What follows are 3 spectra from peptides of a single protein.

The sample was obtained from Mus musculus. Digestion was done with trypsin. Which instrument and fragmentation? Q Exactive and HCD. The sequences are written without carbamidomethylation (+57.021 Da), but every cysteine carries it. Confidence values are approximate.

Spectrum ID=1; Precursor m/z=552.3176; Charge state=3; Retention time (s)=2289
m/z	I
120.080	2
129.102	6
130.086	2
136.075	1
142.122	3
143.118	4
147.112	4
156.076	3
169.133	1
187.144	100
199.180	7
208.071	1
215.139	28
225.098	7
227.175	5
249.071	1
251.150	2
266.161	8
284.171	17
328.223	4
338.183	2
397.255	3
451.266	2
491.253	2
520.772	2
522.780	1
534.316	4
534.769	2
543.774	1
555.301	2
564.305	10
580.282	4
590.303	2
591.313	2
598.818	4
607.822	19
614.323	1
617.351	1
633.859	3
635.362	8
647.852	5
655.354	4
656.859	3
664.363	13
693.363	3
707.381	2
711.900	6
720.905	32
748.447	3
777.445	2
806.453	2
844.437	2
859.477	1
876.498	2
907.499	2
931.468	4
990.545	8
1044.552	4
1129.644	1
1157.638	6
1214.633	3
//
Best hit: TLLLSHNQITHIHK - firm
Annotated peaks:
| m/z | ion |
|---|---|
| 147.112 | y1 |
| 284.171 | y2 |
| 397.255 | y3 |
| 534.316 | y4 |
| 635.362 | y5 |
| 748.447 | y6 |
| 876.498 | y7 |
| 990.545 | y8 |
| 564.305 | y9++ |
| 1214.633 | y10 |
| 607.822 | y10++ |
| 664.363 | y11++ |
| 720.905 | y12++ |
| 777.445 | y13++ |
| 215.139 | b2 |
| 328.223 | b3 |
| 907.499 | b8 |
| 129.102 | y1-H2O |
| 130.086 | y1-NH3 |
| 266.161 | y2-H2O |
| 617.351 | y5-H2O |
| 859.477 | y7-NH3 |
| 555.301 | y9-H2O++ |
| 598.818 | y10-H2O++ |
| 655.354 | y11-H2O++ |
| 711.900 | y12-H2O++ |
| 187.144 | a2 |
| 199.180 | internal-LL-CO |
| 225.098 | internal-SH |
| 227.175 | internal-LL |
| 251.150 | internal-HI |
| 338.183 | internal-LSH |
| 451.266 | internal-LLSH |

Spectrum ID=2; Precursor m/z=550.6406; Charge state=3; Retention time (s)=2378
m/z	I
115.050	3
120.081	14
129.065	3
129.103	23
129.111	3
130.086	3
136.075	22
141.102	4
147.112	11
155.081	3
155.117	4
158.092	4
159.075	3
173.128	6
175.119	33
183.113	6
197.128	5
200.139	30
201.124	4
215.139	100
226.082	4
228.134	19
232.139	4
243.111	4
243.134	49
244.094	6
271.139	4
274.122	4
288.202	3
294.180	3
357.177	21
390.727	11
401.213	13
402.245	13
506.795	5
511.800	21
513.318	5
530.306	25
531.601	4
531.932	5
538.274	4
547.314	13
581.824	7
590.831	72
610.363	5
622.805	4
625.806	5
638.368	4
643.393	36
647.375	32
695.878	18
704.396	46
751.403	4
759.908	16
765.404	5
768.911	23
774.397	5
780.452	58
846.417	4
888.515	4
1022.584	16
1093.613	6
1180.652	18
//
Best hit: LENLSAK[+114.0429]HLQNLR - firm
Annotated peaks:
| m/z | ion |
|---|---|
| 175.119 | y1 |
| 288.202 | y2 |
| 402.245 | y3 |
| 530.306 | y4 |
| 643.393 | y5 |
| 780.452 | y6 |
| 390.727 | y6++ |
| 1022.584 | y7 |
| 511.800 | y7++ |
| 1093.613 | y8 |
| 547.314 | y8++ |
| 1180.652 | y9 |
| 590.831 | y9++ |
| 647.375 | y10++ |
| 704.396 | y11++ |
| 768.911 | y12++ |
| 243.134 | b2 |
| 357.177 | b3 |
| 158.092 | y1-NH3 |
| 581.824 | y9-H2O++ |
| 638.368 | y10-H2O++ |
| 695.878 | y11-NH3++ |
| 759.908 | y12-H2O++ |
| 215.139 | a2 |
| 159.075 | internal-SA |
| 173.128 | internal-LS-CO |
| 183.113 | internal-LS-H2O |
| 200.139 | internal-NL-CO |
| 201.124 | internal-LS |
| 226.082 | internal-EN-H2O |
| 228.134 | internal-NL |
| 244.094 | internal-EN |
| 401.213 | internal-SAK[+114.0429] |
| 538.274 | internal-SAK[+114.0429]H |

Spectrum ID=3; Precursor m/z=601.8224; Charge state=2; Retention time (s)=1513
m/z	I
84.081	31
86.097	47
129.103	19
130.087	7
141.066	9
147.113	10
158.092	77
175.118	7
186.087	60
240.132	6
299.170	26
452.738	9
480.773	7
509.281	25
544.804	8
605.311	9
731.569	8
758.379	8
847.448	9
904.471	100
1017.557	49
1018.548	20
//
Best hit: NALGK[+114.0429]ETVEK - firm
Annotated peaks:
| m/z | ion |
|---|---|
| 147.113 | y1 |
| 605.311 | y5 |
| 847.448 | y6 |
| 904.471 | y7 |
| 452.738 | y7++ |
| 1017.557 | y8 |
| 509.281 | y8++ |
| 544.804 | y9++ |
| 186.087 | b2 |
| 299.170 | b3 |
| 129.103 | y1-H2O |
| 130.087 | y1-NH3 |
| 158.092 | a2 |
| 84.081 | imm K-NH3 |
| 86.097 | imm L/I |

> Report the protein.
Toll-like receptor 13 (Tlr13, Q6R5N8).

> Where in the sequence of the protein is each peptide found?
TLLLSHNQITHIHK (178-191), LENLSAKHLQNLR (308-320), NALGKETVEK (973-982).

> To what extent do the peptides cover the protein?
The protein has 991 residues and they cover 37 of them (4%).